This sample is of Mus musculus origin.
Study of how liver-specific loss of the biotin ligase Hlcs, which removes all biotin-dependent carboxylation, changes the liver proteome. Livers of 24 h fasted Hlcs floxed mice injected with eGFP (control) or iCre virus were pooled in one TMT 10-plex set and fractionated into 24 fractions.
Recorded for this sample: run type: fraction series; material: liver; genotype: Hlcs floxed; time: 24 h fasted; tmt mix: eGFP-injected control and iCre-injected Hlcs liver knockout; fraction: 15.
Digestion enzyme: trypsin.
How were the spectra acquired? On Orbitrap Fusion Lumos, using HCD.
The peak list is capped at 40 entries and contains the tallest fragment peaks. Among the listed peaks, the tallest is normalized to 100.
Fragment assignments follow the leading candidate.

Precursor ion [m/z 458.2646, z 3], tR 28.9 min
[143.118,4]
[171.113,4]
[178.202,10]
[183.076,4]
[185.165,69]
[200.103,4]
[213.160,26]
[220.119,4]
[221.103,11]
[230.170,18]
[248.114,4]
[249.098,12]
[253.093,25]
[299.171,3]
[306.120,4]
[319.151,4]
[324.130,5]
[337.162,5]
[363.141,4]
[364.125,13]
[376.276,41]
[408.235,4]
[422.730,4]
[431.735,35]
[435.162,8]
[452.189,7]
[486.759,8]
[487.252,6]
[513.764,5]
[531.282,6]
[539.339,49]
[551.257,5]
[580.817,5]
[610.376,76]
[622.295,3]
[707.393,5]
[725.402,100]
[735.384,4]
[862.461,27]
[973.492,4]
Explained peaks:
mz,ion
725.402,y(4)
610.376,y(3)
185.165,a(2)
539.339,y(2)
376.276,y(1)
431.735,y(5)²⁺
862.461,y(5)
213.160,b(2)
253.093,internal-HD
230.170,tag ion
486.759,y(6)-H2O²⁺
452.189,internal-AQHD
487.252,y(6)-NH3²⁺
531.282,y(7)²⁺
580.817,y(8)²⁺
337.162,internal-AQH
707.393,y(4)-H2O
324.130,internal-HDA
171.113,internal-VA
422.730,y(5)-H2O²⁺
973.492,y(6)-NH3
200.103,internal-AQ
143.118,internal-VA-CO
299.171,internal-VAQ
Best hit: VLVAQHDAYK[+229.1629] (prob. 99%)
Chemical formula: C60[13C]4H102N15[15N]O17
Precursor error: +0.5 ppm
Bond coverage: 7 of 9
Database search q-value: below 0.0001
Taxon: Mus musculus
Measured neutral mass: 1371.772 Da
Residues the ladder does not order: V1-L2, A4-Q5